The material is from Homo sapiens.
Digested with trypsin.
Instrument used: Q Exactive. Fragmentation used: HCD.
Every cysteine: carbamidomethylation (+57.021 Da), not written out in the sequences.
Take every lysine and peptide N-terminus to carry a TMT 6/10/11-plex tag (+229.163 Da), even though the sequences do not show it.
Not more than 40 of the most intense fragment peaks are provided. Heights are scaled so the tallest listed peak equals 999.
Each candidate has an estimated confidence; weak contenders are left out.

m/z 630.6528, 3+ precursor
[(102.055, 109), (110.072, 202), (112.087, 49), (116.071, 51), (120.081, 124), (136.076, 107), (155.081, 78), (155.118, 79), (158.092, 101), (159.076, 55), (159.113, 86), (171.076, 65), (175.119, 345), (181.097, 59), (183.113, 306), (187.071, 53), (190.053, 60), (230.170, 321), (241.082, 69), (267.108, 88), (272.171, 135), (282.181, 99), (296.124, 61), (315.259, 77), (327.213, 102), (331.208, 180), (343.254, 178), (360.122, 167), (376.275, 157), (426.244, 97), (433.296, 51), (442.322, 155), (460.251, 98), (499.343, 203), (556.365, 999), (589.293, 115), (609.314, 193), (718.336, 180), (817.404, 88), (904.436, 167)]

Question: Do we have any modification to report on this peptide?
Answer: Modified: yes (oxidation on M6).

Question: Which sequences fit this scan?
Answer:
- LVGGPM(ox)DASVEEEGVR [very high, 99%]

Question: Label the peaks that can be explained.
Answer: 175.119: y1 | 331.208: y3 | 460.251: y4 | 589.293: y5 | 718.336: y6 | 817.404: y7 | 904.436: y8 | 343.254: b1 | 442.322: b2 | 499.343: b3 | 556.365: b4 | 158.092: y1-NH3 | 315.259: a1 | 155.081: int. GP | 159.076: int. AS | 187.071: int. DA | 360.122: int. PM(ox)D | 102.055: immonium E | 112.087: immonium R-NH3 | 230.170: tag ion

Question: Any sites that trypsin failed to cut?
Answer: No missed sites.

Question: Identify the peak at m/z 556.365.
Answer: Peak at m/z 556.365, assigned b4: the first 4 residues (LVGG), charge 1+.